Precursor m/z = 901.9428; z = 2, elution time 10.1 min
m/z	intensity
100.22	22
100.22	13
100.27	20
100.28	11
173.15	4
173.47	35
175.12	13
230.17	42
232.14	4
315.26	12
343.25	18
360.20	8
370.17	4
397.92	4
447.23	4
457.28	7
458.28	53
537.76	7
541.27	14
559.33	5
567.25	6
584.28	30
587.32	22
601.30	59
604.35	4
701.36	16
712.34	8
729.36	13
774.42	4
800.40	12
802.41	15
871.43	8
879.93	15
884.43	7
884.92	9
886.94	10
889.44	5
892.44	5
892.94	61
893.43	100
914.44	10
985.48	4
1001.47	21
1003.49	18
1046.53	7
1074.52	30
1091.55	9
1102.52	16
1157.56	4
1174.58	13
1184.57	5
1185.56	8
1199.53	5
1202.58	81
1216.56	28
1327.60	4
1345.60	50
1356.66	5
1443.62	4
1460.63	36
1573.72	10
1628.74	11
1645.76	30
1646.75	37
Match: [TMT6plex]-LDENTSNAQPGSQGR
Reliability: confident, 99%
Mods: a TMT 6/10/11-plex tag on the N-terminus | Chemical formula: C69[13C]4H120N23[15N]O29 | Error: -2.6 ppm | Share of listed intensity explained: 74% | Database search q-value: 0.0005 | Taxon: Chaetomium thermophilum | Precursor neutral mass: 1801.871 Da | Order not fixed by the main ion series: P10-G11
Assigned peaks: {"y1": 175.12, "tag ion": 230.17, "y2": 232.14, "a1": 315.26, "b1": 343.25, "y3": 360.20, "int. QPGS": 370.17, "y4": 447.23, "b2": 458.28, "a3": 559.33, "y6-NH3": 584.28, "b3": 587.32, "y6": 601.30, "b4": 701.36, "y7-NH3": 712.34, "y7": 729.36, "a5": 774.42, "y8": 800.40, "b5": 802.41, "b6-H2O": 871.43, "b6": 889.44, "p-H2O++": 892.94, "p-NH3++": 893.43, "y9": 914.44, "b7-H2O": 985.48, "y10": 1001.47, "b7": 1003.49, "a8": 1046.53, "b8": 1074.52, "y11": 1102.52, "a9": 1174.58, "b9-H2O": 1184.57, "b9-NH3": 1185.56, "y12-NH3": 1199.53, "b9": 1202.58, "y12": 1216.56, "y13-H2O": 1327.60, "y13": 1345.60, "b11": 1356.66, "y14": 1460.63}

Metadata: Derived from Thermochaetoides thermophila. The sample: strain: CGMCC 3.17990; material: mycelium; medium: CCM medium; time: 3 days growth; temperature: 30, 50 and 55 °C mixed in one TMT set; fraction: 5. The protein sample was treated with trypsin for digestion. Setup: Q Exactive Plus, HCD.